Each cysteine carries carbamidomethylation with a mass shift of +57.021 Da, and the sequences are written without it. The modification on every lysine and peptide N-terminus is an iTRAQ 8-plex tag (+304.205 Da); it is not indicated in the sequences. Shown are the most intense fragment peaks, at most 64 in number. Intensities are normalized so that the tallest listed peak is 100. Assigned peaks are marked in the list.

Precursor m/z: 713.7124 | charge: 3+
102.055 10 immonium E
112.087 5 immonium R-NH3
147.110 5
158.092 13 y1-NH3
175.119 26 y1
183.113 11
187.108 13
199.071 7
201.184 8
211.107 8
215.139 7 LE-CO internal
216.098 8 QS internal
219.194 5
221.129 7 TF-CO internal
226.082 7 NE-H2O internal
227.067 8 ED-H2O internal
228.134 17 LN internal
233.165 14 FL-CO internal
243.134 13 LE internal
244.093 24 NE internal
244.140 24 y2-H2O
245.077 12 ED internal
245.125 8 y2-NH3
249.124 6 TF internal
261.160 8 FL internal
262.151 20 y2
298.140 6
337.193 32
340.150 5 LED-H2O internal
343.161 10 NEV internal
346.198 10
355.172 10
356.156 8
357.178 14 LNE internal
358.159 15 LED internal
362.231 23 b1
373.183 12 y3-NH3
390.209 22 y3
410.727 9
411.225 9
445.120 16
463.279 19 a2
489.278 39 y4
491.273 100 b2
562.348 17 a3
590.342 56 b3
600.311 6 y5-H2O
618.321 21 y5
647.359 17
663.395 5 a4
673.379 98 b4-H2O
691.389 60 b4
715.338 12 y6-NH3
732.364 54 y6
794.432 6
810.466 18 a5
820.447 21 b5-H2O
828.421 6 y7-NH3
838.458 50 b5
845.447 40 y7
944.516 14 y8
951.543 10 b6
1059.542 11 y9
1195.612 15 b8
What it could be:
1. GEVTFLEDVLNEVQSR (prob. 99%)
PTMs: only the fixed ones
Elemental formula: C86[13C]7H151N24[15N]O32
Theoretical neutral mass: 2138.1162 Da
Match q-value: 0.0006

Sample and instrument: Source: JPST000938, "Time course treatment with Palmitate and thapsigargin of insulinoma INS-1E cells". The specimen is from Rattus rattus. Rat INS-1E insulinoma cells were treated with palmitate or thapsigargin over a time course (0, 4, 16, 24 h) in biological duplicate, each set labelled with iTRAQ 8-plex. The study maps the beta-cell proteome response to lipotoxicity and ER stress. Recorded for this sample: material: INS-1E insulinoma cells; strain: INS-1E. Protease used: trypsin. Fragment spectra were generated by HCD and measured on LTQ Orbitrap Velos.